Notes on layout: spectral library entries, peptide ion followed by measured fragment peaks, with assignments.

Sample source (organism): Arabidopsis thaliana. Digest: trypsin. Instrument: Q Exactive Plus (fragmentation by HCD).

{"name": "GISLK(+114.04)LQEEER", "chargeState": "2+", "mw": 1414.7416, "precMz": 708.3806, "peaks": [[101.071, 13.0, "immonium Q"], [110.071, 45.4], [115.051, 12.2], [120.081, 21.0], [129.102, 53.1], [130.065, 10.7], [130.086, 15.0], [136.076, 26.8], [143.117, 47.3, "a2"], [145.097, 17.9], [147.113, 33.7], [159.090, 17.2], [171.113, 22.4, "b2"], [173.092, 55.3], [173.128, 19.0], [175.119, 44.9, "y1"], [187.144, 16.9], [199.181, 13.3], [201.123, 14.3], [215.138, 10.0], [221.129, 14.9], [240.134, 23.3, "b3-H2O"], [244.164, 12.3], [258.145, 28.2, "b3"], [261.155, 23.8], [271.140, 18.4], [286.175, 24.8], [304.162, 26.0, "y2"], [325.222, 10.0], [354.175, 10.4], [356.228, 12.5], [398.212, 18.1], [433.203, 14.7, "y3"], [443.258, 32.2, "int SLK(+114.04)"], [469.251, 22.1], [523.265, 35.2, "y7 2+"], [562.240, 16.1, "y4"], [565.772, 29.0], [579.809, 21.4, "y8 2+"], [613.368, 10.6, "b5"], [622.318, 35.9], [622.811, 29.4], [651.352, 20.0], [651.867, 11.2], [657.833, 10.9], [658.326, 17.5], [690.306, 51.6, "y5"], [698.349, 11.3], [698.866, 16.3], [699.352, 29.8], [705.375, 15.4], [759.394, 11.2], [803.387, 100.0, "y6"], [852.435, 22.5], [885.469, 24.4], [967.477, 27.7], [1000.514, 11.0], [1045.528, 61.6, "y7"], [1055.538, 10.4], [1130.526, 33.8], [1131.555, 16.9], [1158.608, 15.5, "y8"], [1243.619, 11.3], [1245.625, 24.7]]}
Chance of being right: 99%

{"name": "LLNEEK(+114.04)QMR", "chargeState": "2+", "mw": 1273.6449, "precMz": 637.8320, "peaks": [[110.071, 17.7], [120.081, 19.8], [129.102, 38.1], [136.076, 25.3], [145.097, 13.5], [147.113, 19.2], [173.092, 30.0], [175.119, 45.0, "y1"], [177.102, 14.1], [186.123, 19.0], [199.181, 100.0, "a2"], [200.181, 11.7], [201.124, 13.8], [205.097, 25.1], [213.087, 23.3], [225.327, 11.8], [227.175, 39.6, "b2"], [232.141, 16.0], [244.093, 14.4, "int NE"], [244.130, 14.7], [258.145, 12.7], [271.139, 17.8], [272.173, 16.2], [306.159, 15.6, "y2"], [341.215, 14.3, "b3"], [382.700, 12.0], [413.714, 13.0], [433.586, 13.9], [434.216, 24.2, "y3"], [465.773, 16.9], [467.722, 14.7, "y6 2+"], [498.203, 10.9], [500.246, 47.8, "int EK(+114.04)Q"], [519.019, 11.1], [524.745, 31.2, "y7 2+"], [535.762, 26.7], [537.775, 37.2], [571.816, 14.5], [581.294, 48.8], [616.325, 13.0], [620.306, 14.5], [628.277, 19.8], [628.794, 11.2], [629.320, 18.6, "precursor-NH3 2+"], [676.351, 30.0, "y4"], [749.383, 20.0], [800.414, 20.0], [805.396, 36.3, "y5"], [827.382, 12.5], [930.527, 36.1], [934.439, 40.1, "y6"], [999.482, 26.4], [1030.489, 11.7], [1031.454, 17.0, "y7-NH3"], [1048.483, 97.2, "y7"]]}
Chance of being right: 99%

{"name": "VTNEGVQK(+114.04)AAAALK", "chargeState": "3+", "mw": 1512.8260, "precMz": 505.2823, "peaks": [[101.071, 46.3, "immonium Q"], [102.055, 14.8, "immonium E"], [110.072, 32.5], [119.082, 35.0], [120.081, 30.1], [127.087, 25.8], [128.107, 52.9], [129.066, 16.9], [129.102, 57.2, "y1-H2O"], [130.086, 31.7, "y1-NH3"], [136.076, 55.6], [147.113, 52.3, "y1"], [152.071, 13.2], [155.081, 19.0], [173.128, 100.0, "a2"], [175.119, 41.4], [192.089, 13.6], [199.070, 13.7], [199.180, 12.9], [201.123, 60.7, "b2"], [216.098, 48.7], [221.128, 61.5], [226.082, 12.5], [237.123, 30.1], [244.092, 31.6], [260.196, 36.1, "y2"], [266.113, 15.0], [285.156, 17.6, "int GVQ"], [301.113, 28.6, "int NEG"], [304.159, 13.9], [331.235, 25.6, "y3"], [402.270, 33.8, "y4"], [403.231, 18.7], [419.729, 17.5], [448.768, 14.2], [449.262, 37.4, "y8-NH3 2+"], [467.249, 13.8], [468.257, 17.4], [473.307, 46.4, "y5"], [474.259, 15.4], [515.772, 13.5], [516.782, 46.7], [531.289, 35.2], [535.819, 22.1, "y10 2+"], [544.345, 72.6, "y6"], [545.283, 25.0], [587.357, 12.7], [591.334, 15.1, "y11-H2O 2+"], [600.330, 34.7], [600.810, 63.0], [608.803, 13.9], [650.864, 14.4], [657.360, 36.2, "y12 2+"], [692.329, 13.1], [693.335, 25.0], [699.375, 16.1, "y13-NH3 2+"], [701.393, 67.3], [707.885, 54.1, "y13 2+"], [786.484, 42.2, "y7"], [838.453, 25.3], [897.521, 20.1, "y8-NH3"], [914.545, 40.0, "y8"], [935.503, 47.1], [1070.634, 30.5, "y10"]]}
Chance of being right: 99%

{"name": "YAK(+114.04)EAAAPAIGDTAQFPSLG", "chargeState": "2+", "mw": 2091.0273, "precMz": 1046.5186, "peaks": [[100.923, 3.9], [114.956, 3.6], [120.081, 5.9, "immonium F"], [129.102, 8.3], [136.075, 6.6, "immonium Y"], [157.097, 7.7, "int PS-CO"], [162.879, 3.3], [162.893, 3.8], [167.081, 7.9, "int PS-H2O"], [173.127, 5.0, "int SL-CO"], [185.092, 24.9, "int PS"], [187.143, 11.0], [189.122, 9.7, "y2"], [201.122, 5.4, "int SL"], [215.137, 6.7], [276.155, 8.4, "y3"], [280.163, 9.1, "int PSL-H2O"], [298.174, 13.3, "int PSL"], [355.197, 4.8, "y4-H2O"], [357.890, 4.0], [373.207, 100.0, "y4"], [454.229, 7.1, "int PAIGD"], [455.196, 4.2], [473.200, 5.1], [477.240, 6.5, "b3"], [514.261, 5.9, "int AK(+114.04)EA"], [520.276, 30.7, "y5"], [585.294, 14.1], [602.253, 4.7], [619.323, 4.9], [620.261, 8.8], [677.323, 9.1, "b5"], [705.360, 4.7], [748.361, 20.9, "b6"], [754.373, 16.0], [787.372, 4.4], [801.383, 8.3, "b7-H2O"], [819.395, 53.4, "b7"], [825.406, 4.6], [851.412, 5.5, "b16-H2O 2+"], [860.416, 7.1, "b16 2+"], [899.417, 5.0, "b8-NH3"], [901.442, 18.4], [959.499, 5.3], [972.470, 7.0], [987.486, 6.0, "b9"], [995.966, 4.8], [1028.510, 4.6], [1097.531, 5.5], [1100.572, 19.2, "b10"], [1198.590, 4.7], [1273.631, 24.1, "y13"], [1333.205, 4.9], [1359.646, 4.6], [1373.635, 5.6], [1426.669, 4.9], [1444.711, 6.5, "b14"], [1572.748, 13.3, "b15"], [1573.729, 5.8], [1719.815, 20.8, "b16"]]}
Chance of being right: 99%